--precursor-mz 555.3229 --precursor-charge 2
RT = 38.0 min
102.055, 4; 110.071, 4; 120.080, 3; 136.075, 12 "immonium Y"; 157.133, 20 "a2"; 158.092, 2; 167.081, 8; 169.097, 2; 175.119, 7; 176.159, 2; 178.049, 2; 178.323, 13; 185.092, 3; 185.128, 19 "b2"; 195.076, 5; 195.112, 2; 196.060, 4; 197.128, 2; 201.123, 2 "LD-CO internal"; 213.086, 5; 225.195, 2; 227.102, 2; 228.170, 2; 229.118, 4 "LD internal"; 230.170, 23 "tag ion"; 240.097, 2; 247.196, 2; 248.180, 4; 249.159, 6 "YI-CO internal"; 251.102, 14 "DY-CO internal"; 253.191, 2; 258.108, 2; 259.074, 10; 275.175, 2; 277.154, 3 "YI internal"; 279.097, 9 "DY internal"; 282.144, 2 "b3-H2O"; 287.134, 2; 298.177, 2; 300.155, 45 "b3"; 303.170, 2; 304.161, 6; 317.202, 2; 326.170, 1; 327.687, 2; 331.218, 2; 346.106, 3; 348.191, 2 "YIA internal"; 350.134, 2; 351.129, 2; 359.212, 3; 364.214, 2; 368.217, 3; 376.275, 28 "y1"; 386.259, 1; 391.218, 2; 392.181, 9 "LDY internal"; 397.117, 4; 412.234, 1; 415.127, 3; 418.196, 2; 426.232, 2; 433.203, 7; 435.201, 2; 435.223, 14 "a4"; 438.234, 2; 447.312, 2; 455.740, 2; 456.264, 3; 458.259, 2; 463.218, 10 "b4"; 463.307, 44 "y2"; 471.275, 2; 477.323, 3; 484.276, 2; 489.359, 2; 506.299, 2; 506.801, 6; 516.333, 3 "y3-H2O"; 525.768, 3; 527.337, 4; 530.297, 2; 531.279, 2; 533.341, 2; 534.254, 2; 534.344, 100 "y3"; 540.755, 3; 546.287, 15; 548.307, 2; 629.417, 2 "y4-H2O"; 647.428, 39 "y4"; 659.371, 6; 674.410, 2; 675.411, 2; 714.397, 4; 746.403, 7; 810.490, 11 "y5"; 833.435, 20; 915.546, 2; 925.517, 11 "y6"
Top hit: ALDYIASK(tmt), probability 99%
Formula: C48[13C]4H85N10[15N]O15
Calculated mass: 1108.6331 Da
Precursor mass error: -1.7 ppm
Share of listed intensity explained: 63%
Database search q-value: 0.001
Organism: Mus musculus
Measured neutral mass: 1108.631 Da

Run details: The biological source of the sample is Mus musculus. Experimental condition: strain: C57BL/6J; material: quadriceps muscle; extract: TiO2 phosphopeptide enrichment (acetyl-lysine flow-through); sex: female; mixed groups: young, aged, aged + Corylin, pooled reference. The sample was digested using trypsin. The mass spectrometer used for acquisition was Orbitrap Fusion Lumos.